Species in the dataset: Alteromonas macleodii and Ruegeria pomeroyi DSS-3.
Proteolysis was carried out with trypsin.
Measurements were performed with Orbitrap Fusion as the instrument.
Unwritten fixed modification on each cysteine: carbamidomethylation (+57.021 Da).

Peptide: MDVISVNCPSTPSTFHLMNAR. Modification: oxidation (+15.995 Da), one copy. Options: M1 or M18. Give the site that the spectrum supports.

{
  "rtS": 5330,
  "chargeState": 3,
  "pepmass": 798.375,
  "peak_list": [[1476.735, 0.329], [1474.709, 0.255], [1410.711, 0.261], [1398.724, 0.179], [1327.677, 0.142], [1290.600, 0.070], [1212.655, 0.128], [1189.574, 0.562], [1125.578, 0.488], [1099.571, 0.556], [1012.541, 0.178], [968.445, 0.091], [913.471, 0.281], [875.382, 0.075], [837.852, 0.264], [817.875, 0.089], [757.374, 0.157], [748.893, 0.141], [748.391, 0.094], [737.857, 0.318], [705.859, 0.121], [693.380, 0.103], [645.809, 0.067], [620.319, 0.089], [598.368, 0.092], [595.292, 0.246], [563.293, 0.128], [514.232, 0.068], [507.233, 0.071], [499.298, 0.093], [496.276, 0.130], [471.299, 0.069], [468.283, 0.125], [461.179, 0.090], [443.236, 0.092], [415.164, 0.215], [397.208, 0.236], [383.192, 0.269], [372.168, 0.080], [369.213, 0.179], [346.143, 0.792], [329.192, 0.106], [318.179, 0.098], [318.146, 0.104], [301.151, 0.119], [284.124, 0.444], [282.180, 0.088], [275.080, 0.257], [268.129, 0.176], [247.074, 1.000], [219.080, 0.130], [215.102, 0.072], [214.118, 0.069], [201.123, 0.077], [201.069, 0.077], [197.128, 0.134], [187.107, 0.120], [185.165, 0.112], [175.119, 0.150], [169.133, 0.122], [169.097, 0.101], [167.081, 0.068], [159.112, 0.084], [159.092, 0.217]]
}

What is seen for b2 at 247.074, b3 at 346.143 and y10 at 1189.574 fits M18 and does not fit M1. Site assignment: M18 (MDVISVNCPSTPSTFHLM(+15.99)NAR).

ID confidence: 99%
Labelled peaks:
175.119 → y1
219.080 → a2
247.074 → b2
301.151 → int SVN
318.146 → a3
346.143 → b3
443.236 → y4-CH4SO
461.179 → int SVNC
507.233 → y4
563.293 → y10-CH4SO^2+
595.292 → y10^2+
620.319 → y5
645.809 → y11^2+
693.380 → y6-CH4SO
705.859 → y13-CH4SO^2+
737.857 → y13^2+
757.374 → y6
817.875 → y14^2+
1125.578 → y10-CH4SO
1189.574 → y10
1410.711 → y13-CH4SO
1474.709 → y13
Probably mixed in: VPADISVDAEVGIGPR (2+, m/z 797.92): b2 197.128, y3 329.192, b4 383.192, b5 496.276, y5 499.298, y6 598.368, y9 913.471, y10 1012.541, y11 1099.571, y12 1212.655, y13 1327.677, y14 1398.724